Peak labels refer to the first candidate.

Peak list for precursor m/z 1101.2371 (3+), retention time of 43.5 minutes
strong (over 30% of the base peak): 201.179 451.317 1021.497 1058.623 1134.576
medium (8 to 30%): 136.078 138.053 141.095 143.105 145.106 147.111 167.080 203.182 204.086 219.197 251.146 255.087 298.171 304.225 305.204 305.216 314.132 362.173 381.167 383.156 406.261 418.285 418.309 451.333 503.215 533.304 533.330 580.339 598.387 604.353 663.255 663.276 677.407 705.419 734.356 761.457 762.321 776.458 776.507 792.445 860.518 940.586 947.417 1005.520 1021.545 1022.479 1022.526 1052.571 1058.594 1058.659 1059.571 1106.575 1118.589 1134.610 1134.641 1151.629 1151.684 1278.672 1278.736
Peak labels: 451.317 = y1+ +K(+304.21), 598.387 = y2+ +F, 761.457 = y3+ +Y, 860.518 = y4+ +V, 1058.623 = y6+ +PT, 533.330 = b2+ +(+304.21)-LD, 604.353 = b3+ +A, 705.419 = b4+ +T, 792.445 = b5+ +S, 1021.497 = b7+ +ND, 1134.610 = b8+ +I, 362.173 = int. FDV, 136.078 = imm Y, 305.216 = cleaved tag
ID: (+304.21)-LDATSNDIPSESFDVQGYPTVYFK(+304.21)
Certainty: 0.90
Mods: an iTRAQ 8-plex tag on the N-terminus and an iTRAQ 8-plex tag on K24 | Error: +7.4 ppm | Matched intensity: 32% | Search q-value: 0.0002 | Residues whose order the peaks leave open: L1-D2, N6-D7, P9-Y18, P19-T20

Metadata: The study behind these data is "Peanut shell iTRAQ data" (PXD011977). Species: Arachis hypogaea. Experimental condition: run type: fraction series; material: shell; extract: high-pH reversed-phase peptide fraction; itraq channels: mixed treatment conditions. The protein sample was treated with trypsin for digestion. Spectrometer: TripleTOF 5600.